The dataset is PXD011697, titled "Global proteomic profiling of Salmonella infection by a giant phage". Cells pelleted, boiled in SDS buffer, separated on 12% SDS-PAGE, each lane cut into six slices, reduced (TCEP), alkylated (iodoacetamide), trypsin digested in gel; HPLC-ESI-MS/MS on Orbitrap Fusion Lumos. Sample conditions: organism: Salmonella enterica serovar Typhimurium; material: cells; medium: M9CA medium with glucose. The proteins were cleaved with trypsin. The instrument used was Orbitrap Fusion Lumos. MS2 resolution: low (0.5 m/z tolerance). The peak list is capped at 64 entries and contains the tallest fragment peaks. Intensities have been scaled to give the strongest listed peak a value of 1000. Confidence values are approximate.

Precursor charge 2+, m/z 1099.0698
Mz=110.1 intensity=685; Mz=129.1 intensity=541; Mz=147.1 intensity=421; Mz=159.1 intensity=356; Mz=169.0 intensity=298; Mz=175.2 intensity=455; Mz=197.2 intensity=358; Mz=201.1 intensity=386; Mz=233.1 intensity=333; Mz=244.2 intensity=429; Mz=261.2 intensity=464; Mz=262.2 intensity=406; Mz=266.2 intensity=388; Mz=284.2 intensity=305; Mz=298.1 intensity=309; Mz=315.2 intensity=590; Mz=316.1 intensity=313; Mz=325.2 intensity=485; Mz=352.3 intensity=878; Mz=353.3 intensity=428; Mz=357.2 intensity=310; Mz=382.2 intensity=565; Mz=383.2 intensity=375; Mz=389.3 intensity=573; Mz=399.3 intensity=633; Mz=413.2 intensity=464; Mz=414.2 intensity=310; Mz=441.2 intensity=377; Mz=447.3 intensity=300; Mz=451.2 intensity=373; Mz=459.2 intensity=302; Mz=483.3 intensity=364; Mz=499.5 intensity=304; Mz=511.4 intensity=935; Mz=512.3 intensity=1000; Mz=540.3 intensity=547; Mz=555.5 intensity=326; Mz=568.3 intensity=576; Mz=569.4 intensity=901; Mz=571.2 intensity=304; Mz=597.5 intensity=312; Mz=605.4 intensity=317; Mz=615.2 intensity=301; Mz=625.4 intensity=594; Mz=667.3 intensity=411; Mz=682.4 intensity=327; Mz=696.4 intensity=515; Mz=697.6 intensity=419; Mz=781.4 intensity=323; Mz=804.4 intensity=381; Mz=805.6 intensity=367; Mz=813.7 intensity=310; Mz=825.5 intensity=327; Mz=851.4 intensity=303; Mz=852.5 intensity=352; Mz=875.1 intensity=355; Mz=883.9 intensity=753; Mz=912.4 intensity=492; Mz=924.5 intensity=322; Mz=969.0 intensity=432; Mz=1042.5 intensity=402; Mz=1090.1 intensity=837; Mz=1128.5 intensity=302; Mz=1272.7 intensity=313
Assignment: LFLGHGAEVYEGQ[+0.9840]IIGIHSR
Certainty: 75%
Also possible: anything else - 25%
Measured neutral mass: 2196.125 Da
Peak identities:
- 512.3: y4
- 569.4: y5
- 1090.1: prec-H2O²⁺
- 110.1: imm. H
- 399.3: y3
- 625.4: b6
- 568.3: b5
- 696.4: b7
- 261.2: b2
- 175.2: y1
- 262.2: y2
- 682.4: y6
- 825.5: b8
- 924.5: y8 or b9